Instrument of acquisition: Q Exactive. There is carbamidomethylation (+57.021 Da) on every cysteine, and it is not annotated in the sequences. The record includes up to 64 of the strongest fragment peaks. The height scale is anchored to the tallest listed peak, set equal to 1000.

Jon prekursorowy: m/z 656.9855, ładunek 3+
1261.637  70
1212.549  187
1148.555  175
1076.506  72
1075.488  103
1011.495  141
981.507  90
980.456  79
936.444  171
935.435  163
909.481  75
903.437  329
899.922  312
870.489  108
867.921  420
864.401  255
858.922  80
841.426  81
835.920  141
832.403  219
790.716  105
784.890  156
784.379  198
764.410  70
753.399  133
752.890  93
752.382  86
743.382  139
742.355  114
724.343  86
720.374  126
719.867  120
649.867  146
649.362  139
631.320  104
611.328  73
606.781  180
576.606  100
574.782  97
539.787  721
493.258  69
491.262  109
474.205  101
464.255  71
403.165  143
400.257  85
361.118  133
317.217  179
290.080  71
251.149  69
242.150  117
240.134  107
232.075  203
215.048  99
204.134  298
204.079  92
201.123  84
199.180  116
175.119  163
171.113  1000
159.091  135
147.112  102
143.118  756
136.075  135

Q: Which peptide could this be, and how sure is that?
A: VAACELLHSM(+15.99)VMFM(+15.99)LGK
Estimated probability: 98%

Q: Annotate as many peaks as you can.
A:
143.118 a2
147.112 y1
171.113 b2
204.079 internal AC-CO
204.134 y2
232.075 internal AC
242.150 b3
251.149 internal LH
290.080 internal CE
317.217 y3
361.118 internal ACE
400.257 y4-CH4SO
403.165 internal CEL
464.255 y4
474.205 internal ACEL
574.782 y10-CH4SO++
576.606 y14+++
606.781 y10++
611.328 y5
719.867 y12++
720.374 y12++ isotope
742.355 y6
752.382 y13-CH4SO++
752.890 y13-CH4SO++ isotope
753.399 y13-CH4SO++ 2nd isotope
784.379 y13++
784.890 y13++ isotope
832.403 y14-CH4SO++
841.426 y7
864.401 y14++
867.921 y15-CH4SO++
899.922 y15++
903.437 y16-CH4SO++
935.435 y16++
1011.495 y9-CH4SO
1075.488 y9
1076.506 y9 isotope
1148.555 y10-CH4SO
1212.549 y10
1261.637 y11-CH4SO